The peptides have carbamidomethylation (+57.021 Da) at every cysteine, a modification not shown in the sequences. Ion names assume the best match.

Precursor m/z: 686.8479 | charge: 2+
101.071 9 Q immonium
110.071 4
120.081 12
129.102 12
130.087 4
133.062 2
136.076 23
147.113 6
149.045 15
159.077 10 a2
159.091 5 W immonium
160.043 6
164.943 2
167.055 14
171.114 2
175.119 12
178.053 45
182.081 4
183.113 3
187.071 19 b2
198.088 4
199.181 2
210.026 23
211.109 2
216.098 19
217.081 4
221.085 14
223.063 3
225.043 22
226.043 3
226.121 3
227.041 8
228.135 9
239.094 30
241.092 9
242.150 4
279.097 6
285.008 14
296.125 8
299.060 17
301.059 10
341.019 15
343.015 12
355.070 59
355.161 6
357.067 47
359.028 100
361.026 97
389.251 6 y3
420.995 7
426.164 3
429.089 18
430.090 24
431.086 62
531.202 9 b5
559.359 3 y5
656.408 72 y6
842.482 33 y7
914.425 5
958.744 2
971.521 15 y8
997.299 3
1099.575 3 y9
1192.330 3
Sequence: DASQEWPAVTVR(me) (confidence 35%)
Observed mass: 1371.681 Da

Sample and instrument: The digesting enzyme was trypsin. Note that the instrument was Orbitrap Fusion. Note that fragments of known charge are reported as if singly charged.